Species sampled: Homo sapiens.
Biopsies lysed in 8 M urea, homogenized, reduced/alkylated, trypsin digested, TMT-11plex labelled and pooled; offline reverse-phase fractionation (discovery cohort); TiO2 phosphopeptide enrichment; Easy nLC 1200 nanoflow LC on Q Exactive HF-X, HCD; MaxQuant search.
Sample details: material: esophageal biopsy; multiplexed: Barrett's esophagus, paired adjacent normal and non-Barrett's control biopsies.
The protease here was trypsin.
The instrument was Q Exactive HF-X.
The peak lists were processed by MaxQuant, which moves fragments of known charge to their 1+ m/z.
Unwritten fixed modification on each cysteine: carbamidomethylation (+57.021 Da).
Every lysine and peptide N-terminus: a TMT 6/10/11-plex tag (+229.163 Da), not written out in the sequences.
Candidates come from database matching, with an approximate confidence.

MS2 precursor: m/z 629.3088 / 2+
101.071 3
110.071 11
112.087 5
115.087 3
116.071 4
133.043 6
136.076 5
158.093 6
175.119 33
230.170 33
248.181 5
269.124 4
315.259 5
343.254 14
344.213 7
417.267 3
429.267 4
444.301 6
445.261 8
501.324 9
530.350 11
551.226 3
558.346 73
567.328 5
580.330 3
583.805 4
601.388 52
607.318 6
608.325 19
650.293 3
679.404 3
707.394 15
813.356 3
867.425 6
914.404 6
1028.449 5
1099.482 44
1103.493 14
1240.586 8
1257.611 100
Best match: NTYVCSER, probability 99%
Modifications: only the fixed ones
Molecular formula: C49[13C]4H85N14[15N]O18S
Theoretical neutral mass: 1256.6022 Da
Intensity explained: 47%
Cleavages seen: 6 of 7
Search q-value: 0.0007
Organism: Homo sapiens
Measured neutral mass: 1256.603 Da
Stretches of unproven order: S6-E7
Labelled peaks:
175.119 → y(1)
551.226 → y(4)
650.293 → y(5)
813.356 → y(6)
914.404 → y(7)
344.213 → b(1)
445.261 → b(2)
608.325 → b(3)
707.394 → b(4)
867.425 → b(5)
158.093 → y(1)-NH3
417.267 → a(2)
580.330 → a(3)
1257.611 → precursor
112.087 → imm(R-NH3)
133.043 → imm(C(cam))
136.076 → imm(Y)
230.170 → tag ion